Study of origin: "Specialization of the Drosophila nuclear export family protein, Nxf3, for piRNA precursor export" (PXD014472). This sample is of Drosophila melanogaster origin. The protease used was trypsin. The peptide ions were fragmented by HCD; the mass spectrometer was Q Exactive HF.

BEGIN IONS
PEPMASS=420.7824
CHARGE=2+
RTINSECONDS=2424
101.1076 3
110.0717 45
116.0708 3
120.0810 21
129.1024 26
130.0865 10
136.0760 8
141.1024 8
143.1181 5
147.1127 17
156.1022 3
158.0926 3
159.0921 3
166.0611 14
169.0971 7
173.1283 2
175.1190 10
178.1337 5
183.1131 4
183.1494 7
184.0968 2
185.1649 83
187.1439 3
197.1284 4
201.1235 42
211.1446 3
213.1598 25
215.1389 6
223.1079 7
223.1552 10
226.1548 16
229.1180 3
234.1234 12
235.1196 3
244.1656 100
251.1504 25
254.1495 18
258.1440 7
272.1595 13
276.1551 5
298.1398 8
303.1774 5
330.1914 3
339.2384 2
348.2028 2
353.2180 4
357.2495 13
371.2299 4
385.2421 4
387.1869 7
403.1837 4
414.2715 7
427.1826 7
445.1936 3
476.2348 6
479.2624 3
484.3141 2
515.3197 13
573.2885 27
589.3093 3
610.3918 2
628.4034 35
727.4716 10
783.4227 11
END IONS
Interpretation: IVGTLIPK
Reliability: confident
Modifications: none
Chemical formula: C40H73N9O10
Explained intensity: 51%
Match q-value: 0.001
Protein match: Protein strawberry notch (sno, A8JUV0)
Position in protein: 1624-1631
Neutral mass: 839.550 Da
Residues the ladder does not order: G3-T4
Fragment matches: K immonium 101.11, y1-H2O 129.10, y1-NH3 130.09, y1 147.11, a2 185.16, b2 213.16, y2-H2O 226.15, y2 244.17, internal GTL-H2O 254.15, internal VGT 258.14, internal GTL 272.16, y3-H2O 339.24, b4-H2O 353.22, y3 357.25, b4 371.23, internal GTLI 385.24, b5 484.31, y6-H2O 610.39, y6 628.40, y7 727.47
Probably mixed in: DLLHPLPAEEK, 3+, precursor 421.23. Ions: b2 229.12, y2 276.16, y4 476.23, b4 479.26, y5 573.29, y7 783.42